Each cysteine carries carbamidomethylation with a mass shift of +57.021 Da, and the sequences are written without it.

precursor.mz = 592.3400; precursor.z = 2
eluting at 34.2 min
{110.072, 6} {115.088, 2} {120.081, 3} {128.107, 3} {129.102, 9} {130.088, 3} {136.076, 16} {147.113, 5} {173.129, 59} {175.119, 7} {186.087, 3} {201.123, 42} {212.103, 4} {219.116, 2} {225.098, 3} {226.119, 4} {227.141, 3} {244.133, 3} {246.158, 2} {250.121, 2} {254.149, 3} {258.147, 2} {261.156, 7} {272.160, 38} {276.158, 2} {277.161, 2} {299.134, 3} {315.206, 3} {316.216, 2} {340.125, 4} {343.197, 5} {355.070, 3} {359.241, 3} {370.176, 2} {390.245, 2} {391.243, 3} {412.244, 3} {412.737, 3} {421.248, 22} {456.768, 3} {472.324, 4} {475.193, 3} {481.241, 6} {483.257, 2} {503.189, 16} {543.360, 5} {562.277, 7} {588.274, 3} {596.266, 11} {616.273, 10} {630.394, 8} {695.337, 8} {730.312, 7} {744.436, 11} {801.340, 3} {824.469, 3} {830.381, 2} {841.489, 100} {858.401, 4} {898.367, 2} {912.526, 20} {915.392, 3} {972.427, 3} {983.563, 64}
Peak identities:
173.13  a2
175.12  y1
201.12  b2
212.10  int. PN
246.16  y2
254.15  b3-H2O
272.16  b3
299.13  int. PNS
343.20  b4
359.24  y3
412.24  y8-H2O^2+
412.74  y8-NH3^2+
421.25  y8^2+
456.77  y9^2+
472.32  y4
483.26  int. PNSAL
543.36  y5
630.39  y6
695.34  b8-NH3
744.44  y7
824.47  y8-NH3
841.49  y8
912.53  y9
983.56  y10
Candidate sequences:
1. TVAAPNSALLAR, 0.90
Modified residues: none; Chemical formula: C51H90N16O16; Mass error: -5.6 ppm; Share of listed intensity explained: 70%; Cleavages seen: 10 of 11; Neutral mass: 1182.665 Da

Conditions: This one is from Homo sapiens. Ion dissociation was performed by HCD.